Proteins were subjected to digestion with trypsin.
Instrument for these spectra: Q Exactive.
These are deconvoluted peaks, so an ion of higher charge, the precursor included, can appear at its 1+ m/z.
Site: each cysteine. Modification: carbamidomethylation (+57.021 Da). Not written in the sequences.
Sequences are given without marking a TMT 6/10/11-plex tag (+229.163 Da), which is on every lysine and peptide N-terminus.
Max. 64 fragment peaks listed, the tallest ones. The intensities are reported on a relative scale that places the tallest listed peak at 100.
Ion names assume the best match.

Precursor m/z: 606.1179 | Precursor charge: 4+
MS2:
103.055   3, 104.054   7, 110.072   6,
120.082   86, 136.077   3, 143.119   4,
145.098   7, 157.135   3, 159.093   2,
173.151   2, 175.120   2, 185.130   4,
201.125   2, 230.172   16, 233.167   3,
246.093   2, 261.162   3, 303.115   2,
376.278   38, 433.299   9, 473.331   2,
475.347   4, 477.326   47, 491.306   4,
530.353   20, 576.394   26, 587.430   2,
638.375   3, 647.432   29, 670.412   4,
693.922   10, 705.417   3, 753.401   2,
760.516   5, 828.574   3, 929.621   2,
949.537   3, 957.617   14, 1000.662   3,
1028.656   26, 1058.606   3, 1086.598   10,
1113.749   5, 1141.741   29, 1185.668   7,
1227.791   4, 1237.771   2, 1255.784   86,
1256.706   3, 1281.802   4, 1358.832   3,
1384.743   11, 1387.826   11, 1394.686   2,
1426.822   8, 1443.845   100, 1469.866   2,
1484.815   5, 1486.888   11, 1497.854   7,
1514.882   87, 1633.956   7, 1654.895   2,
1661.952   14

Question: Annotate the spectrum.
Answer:
ion	m/z
y1	376.278
y2	477.326
y3	576.394
y4	647.432
y5	760.516
b1	587.430
b3	828.574
b4	957.617
b5	1028.656
b6	1141.741
b7	1255.784
b8²⁺	693.922
b9	1443.845
b10	1514.882
b11	1661.952
b7-H2O	1237.771
b9-NH3	1426.822
b10-NH3	1497.854
a4	929.621
a5	1000.662
a6	1113.749
a7	1227.791
a10	1486.888
a11	1633.956
int. AL-CO	157.135
int. AL	185.130
int. VT	201.125
int. FL-CO	233.167
int. NM	246.093
int. FL	261.162
int. NMG	303.115
M immonium	104.054
F immonium	120.082
tag ion	230.172

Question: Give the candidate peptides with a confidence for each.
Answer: KQIEALNMGAFLAVTK
Match confidence: almost certain

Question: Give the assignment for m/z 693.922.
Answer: You are looking at b8²⁺ at m/z 693.922, which corresponds to the first 8 residues (KQIEALNM), charge 2+.

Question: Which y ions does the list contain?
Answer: y1, y2, y3, y4 and y5.

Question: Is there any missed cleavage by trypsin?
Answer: Missed sites: 1, after K1.